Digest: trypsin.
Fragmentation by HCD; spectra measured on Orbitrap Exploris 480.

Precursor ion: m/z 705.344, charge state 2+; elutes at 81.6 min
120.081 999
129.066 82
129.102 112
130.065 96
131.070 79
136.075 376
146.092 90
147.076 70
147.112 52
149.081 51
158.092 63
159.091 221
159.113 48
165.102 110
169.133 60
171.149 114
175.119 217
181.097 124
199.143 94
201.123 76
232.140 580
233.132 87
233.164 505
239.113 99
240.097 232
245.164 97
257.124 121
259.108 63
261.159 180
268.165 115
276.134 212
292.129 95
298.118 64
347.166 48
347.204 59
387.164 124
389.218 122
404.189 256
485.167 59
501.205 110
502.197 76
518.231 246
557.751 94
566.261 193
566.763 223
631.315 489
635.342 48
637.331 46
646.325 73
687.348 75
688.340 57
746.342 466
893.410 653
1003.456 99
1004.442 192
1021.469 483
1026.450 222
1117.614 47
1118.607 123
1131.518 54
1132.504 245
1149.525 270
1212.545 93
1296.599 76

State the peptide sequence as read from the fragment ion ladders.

Precursor m/z 705.344 at 2+ works out to 1408.673 Da neutral mass.

y series, read from the C-terminus, beginning at water plus a proton (19.018):
y1 175.119: +156.101 = R
y2 232.140: +57.021 = G
y3 347.166: +115.026 = D
y4 404.189: +57.023 = G
y5 518.231: +114.042 = N
y6 631.315: +113.084 = L/I
y7 746.342: +115.027 = D
y8 893.410: +147.068 = F
y9 1021.469: +128.059 = Q
y10 1149.525: +128.056 = Q
y11 1296.599: +147.074 = F
End of the y ladder to MH+: 113.08 = L/I

From a start of one proton (1.007), the b ions read from the N-terminal end:
b2 261.159: +260.152 = a gap that could be F + L/I
b3 389.218: +128.059 = Q

IFQQFDLNGDGR matches; calculated mass 1408.674 Da. The ladders do not distinguish L from I.

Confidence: 99%
Ion assignments: 175.12 -> y1; 232.14 -> y2; 347.17 -> y3; 404.19 -> y4; 518.23 -> y5; 631.32 -> y6; 746.34 -> y7; 893.41 -> y8; 1021.47 -> y9; 1149.53 -> y10; 1296.60 -> y11; 261.16 -> b2; 389.22 -> b3; 158.09 -> y1-NH3; 387.16 -> y4-NH3; 501.21 -> y5-NH3; 1003.46 -> y9-H2O; 1004.44 -> y9-NH3; 1131.52 -> y10-H2O; 1132.50 -> y10-NH3; 566.26 -> y10-H2O++; 233.16 -> a2; 257.12 -> int QQ; 276.13 -> int FQ; 120.08 -> imm(F); 566.76 -> y10-H2O++ M+1